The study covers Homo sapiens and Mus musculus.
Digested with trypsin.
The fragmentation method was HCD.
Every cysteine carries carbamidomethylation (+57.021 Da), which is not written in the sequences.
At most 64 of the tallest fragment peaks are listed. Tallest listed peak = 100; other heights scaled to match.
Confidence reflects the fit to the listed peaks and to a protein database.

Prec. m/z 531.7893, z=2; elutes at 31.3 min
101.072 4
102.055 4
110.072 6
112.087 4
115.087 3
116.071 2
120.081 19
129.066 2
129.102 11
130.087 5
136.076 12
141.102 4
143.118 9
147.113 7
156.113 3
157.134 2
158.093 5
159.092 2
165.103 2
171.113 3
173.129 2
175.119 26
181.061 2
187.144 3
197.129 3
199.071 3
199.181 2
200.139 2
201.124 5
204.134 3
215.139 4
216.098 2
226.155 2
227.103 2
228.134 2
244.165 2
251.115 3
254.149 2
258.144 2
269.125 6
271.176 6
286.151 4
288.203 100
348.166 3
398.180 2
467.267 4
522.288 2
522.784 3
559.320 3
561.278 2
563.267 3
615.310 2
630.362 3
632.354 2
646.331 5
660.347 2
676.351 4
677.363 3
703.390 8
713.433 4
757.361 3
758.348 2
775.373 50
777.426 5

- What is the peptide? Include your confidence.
  ERFAGVDIR (0.99)

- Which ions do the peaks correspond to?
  [(175.119, "y1"), (288.203, "y2"), (559.320, "y5"), (630.362, "y6"), (777.426, "y7"), (467.267, "y8++"), (286.151, "b2"), (561.278, "b5"), (660.347, "b6"), (775.373, "b7"), (158.093, "y1-NH3"), (271.176, "y2-NH3"), (269.125, "b2-NH3"), (757.361, "b7-H2O"), (758.348, "b7-NH3"), (102.055, "a1"), (632.354, "a6"), (522.784, "prec-H2O++"), (101.072, "int AG-CO"), (129.066, "int AG"), (228.134, "int AGV"), (112.087, "imm. R-NH3"), (120.081, "imm. F")]